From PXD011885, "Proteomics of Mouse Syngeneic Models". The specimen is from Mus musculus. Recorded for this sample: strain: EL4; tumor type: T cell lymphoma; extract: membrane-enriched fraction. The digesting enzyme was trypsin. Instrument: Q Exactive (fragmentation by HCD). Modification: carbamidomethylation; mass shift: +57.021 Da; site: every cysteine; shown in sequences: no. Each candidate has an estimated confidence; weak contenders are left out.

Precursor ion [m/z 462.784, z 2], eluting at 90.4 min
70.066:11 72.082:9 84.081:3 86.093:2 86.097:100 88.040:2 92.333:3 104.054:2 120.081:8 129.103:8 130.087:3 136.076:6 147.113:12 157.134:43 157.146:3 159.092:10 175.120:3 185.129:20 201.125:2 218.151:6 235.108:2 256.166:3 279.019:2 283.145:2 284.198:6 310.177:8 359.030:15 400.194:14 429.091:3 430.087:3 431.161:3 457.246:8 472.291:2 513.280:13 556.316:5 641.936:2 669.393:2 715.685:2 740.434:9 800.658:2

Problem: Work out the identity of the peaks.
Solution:
m/z 147.113: y1
m/z 310.177: y2
m/z 457.246: y3
m/z 556.316: y4
m/z 669.393: y5
m/z 740.434: y6
m/z 185.129: b2
m/z 256.166: b3
m/z 129.103: y1-18
m/z 130.087: y1-17
m/z 157.134: a2
m/z 284.198: ALV internal
m/z 72.082: Imm-V
m/z 84.081: Imm-K-17
m/z 86.097: Imm-L/I
m/z 120.081: Imm-F
m/z 136.076: Imm-Y

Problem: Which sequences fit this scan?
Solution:
#1 ALALVFYK 99%

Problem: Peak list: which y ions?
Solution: y1, y2, y3, y4, y5 and y6.

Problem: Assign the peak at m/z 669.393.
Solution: m/z: 669.393 | Ion: y5 | Description: the last 5 residues (LVFYK), charge 1+

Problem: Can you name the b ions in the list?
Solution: b2 and b3.